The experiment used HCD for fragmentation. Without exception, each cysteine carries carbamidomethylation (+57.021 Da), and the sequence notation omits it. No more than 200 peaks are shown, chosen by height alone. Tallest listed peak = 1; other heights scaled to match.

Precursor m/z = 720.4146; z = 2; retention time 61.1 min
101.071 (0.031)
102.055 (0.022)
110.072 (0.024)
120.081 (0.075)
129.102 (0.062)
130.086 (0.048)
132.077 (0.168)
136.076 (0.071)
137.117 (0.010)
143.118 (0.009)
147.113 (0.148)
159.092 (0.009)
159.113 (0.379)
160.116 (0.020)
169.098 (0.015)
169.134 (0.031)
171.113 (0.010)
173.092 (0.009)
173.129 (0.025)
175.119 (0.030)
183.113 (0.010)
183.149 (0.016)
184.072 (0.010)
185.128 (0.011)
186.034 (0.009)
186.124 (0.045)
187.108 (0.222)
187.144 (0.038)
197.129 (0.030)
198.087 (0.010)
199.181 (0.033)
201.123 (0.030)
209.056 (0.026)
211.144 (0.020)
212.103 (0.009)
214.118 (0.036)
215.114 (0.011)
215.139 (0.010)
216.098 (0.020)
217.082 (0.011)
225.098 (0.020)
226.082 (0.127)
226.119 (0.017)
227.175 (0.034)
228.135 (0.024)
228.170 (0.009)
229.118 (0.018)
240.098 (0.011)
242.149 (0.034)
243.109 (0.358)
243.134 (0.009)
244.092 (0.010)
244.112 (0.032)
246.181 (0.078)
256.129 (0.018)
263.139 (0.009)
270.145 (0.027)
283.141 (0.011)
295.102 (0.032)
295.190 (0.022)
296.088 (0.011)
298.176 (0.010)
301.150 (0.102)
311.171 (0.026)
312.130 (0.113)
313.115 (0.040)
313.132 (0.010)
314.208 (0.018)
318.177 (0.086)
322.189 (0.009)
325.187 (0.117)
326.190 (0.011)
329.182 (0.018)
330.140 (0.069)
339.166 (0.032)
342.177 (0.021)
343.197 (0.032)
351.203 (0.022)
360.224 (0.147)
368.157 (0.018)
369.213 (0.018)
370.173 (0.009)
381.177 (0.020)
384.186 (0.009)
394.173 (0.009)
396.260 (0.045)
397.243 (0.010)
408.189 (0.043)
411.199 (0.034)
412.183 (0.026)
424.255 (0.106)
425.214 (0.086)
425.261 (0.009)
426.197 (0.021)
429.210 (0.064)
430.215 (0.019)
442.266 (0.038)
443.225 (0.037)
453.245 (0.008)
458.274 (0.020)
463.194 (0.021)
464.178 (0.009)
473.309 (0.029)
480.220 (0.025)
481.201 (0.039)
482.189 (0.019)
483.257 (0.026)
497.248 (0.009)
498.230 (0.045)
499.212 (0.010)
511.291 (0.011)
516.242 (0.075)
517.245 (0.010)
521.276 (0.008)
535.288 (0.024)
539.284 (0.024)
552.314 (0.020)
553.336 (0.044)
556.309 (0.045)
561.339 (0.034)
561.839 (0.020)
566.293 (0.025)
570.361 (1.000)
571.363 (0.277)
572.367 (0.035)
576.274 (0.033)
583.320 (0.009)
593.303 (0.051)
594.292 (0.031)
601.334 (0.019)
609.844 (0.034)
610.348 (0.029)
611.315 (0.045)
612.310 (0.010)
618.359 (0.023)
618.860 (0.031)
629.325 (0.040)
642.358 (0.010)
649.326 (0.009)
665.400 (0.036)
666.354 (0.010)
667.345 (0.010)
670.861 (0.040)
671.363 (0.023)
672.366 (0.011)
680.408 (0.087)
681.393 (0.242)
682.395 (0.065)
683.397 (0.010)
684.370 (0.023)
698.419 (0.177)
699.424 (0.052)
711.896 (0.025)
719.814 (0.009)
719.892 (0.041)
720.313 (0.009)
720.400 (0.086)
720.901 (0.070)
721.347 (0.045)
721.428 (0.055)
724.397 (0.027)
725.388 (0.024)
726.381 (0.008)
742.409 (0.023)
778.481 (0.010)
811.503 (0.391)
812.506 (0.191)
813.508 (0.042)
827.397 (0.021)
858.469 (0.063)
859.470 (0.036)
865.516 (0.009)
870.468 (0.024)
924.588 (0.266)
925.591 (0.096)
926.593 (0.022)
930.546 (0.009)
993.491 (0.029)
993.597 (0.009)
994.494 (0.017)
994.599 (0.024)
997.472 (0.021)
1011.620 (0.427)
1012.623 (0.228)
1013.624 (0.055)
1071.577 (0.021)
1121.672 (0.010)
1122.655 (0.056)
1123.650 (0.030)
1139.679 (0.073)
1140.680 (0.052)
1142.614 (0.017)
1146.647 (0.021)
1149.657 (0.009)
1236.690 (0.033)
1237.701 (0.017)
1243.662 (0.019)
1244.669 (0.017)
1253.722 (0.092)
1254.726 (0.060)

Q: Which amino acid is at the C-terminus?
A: Lysine [K].

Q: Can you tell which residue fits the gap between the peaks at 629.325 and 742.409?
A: For a gap of 113.084, the match is leucine or isoleucine (L/I), with residue mass 113.084.

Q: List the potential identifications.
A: SVNQSLLQPLNVK
Confidence: firm, 99%

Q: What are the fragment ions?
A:
y1 147.113
y2 246.181
y3 360.224
y4 473.309
y5 570.361
y6 698.419
y7 811.503
y8 924.588
y9 1011.620
y10 1139.679
y11 1253.722
b2 187.108
b3 301.150
b4 429.210
b5 516.242
b6 629.325
b7 742.409
b8 870.468
y1-18 129.102
y1-17 130.086
y2-18 228.170
y3-17 343.197
y5-17 553.336
y6-17 681.393
y9-17 994.599
y10-18 1121.672
y10-17 1122.655
y10-18^2 561.339
y11-17 1236.690
y11-18^2 618.359
b2-18 169.098
b3-18 283.141
b4-18 411.199
b4-17 412.183
b5-18 498.230
b5-17 499.212
b6-18 611.315
b7-18 724.397
b7-17 725.388
a2 159.113
a6 601.334
parent-17^2 711.896
internal SL-28 173.129
internal SL-18 183.113
internal PL-28 183.149
internal VN-28 186.124
internal QS-18 198.087
internal LL-28 199.181
internal SL 201.123
internal PL 211.144
internal VN 214.118
internal NQ-28 215.114
internal QS 216.098
internal QP 226.119
internal LL 227.175
internal LN 228.135
internal LQ 242.149
internal NQ 243.109
internal QSL-18 311.171
internal NQS-18 312.130
internal SLL 314.208
internal PLN 325.187
internal QSL 329.182
internal NQS 330.140
internal VNQ 342.177
internal PLNV 424.255
internal QSLL 442.266
internal NQSL 443.225
internal QPLN 453.245
immonium Q 101.071
a2 M+1 160.116
internal NQ M+1 244.112
internal NQS-18 M+1 313.132
internal PLN M+1 326.190
internal PLNV M+1 425.261
b4 M+1 430.215
b5 M+1 517.245
y10-18^2 M+1 561.839
y5 M+1 571.363
y5 M+2 572.367
y11-18^2 M+1 618.860
y6-17 M+1 682.395
y6-17 M+2 683.397
y6 M+1 699.424
y7 M+1 812.506
y7 M+2 813.508
y8 M+1 925.591
y8 M+2 926.593
y9 M+1 1012.623
y9 M+2 1013.624
y10-17 M+1 1123.650
y10 M+1 1140.680
y11-17 M+1 1237.701
y11 M+1 1254.726